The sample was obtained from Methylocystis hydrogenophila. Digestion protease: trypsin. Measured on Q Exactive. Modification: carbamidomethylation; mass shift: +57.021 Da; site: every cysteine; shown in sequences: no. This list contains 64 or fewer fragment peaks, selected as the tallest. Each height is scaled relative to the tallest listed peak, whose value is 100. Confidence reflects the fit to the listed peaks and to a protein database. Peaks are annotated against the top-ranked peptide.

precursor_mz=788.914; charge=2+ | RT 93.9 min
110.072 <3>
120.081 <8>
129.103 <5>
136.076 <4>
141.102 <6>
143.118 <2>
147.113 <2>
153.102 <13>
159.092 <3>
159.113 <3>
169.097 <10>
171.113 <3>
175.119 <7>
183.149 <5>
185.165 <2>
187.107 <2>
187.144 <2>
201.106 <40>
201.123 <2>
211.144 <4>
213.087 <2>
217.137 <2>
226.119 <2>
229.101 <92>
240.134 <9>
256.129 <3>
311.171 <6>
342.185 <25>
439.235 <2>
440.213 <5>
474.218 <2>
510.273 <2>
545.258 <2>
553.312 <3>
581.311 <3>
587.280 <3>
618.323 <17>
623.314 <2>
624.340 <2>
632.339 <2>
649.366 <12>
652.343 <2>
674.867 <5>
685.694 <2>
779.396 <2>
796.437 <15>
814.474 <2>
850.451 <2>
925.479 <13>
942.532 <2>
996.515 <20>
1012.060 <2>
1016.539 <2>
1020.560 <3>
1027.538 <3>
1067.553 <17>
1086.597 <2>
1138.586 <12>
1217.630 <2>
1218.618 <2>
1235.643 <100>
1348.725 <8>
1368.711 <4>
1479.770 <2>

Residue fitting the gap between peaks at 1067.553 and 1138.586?
Taking the difference yields 71.033, in agreement with alanine (A), residue mass 71.037.

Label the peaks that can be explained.
1235.643 y(11) | 229.101 b(2) | 201.106 a(2) | 342.185 b(3) | 996.515 y(8) | 618.323 y(11)++ | 1067.553 y(9) | 796.437 y(6) | 925.479 y(7) | 649.366 y(5) | 1138.586 y(10) | 169.097 int. PA | 240.134 int. PAA | 120.081 imm(F) | 1348.725 y(12) | 175.119 y(1) | 141.102 int. PA-CO | 311.171 int. PAAA | 674.867 y(12)++ | 440.213 int. PAAAE | 183.149 int. LP-CO | 211.144 int. LP | 136.076 imm(Y) | 581.311 b(6) | 587.280 int. PAAAEF | 1479.770 y(13) | 439.235 b(4) | 632.339 y(5)-NH3 | 1217.630 y(11)-H2O | 1218.618 y(11)-NH3 | 510.273 b(5) | 652.343 b(7)

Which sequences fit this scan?
PMLPAAAEFPYTLR
Est. probability: 99%

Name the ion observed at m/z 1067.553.
Ion y(9) is the peak at m/z 1067.553: the last 9 residues (AAEFPYTLR), charge 1+.

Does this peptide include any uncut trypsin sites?
There are none.

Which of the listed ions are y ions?
y1, y5, y6, y7, y8, y9, y10, y11, y12 and y13.

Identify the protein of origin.
Polyribonucleotide nucleotidyltransferase (pnp, A0A9W6GSX5, Methylocystis echinoides), residues 414 to 427 (not unique: other genes encoding it, 1).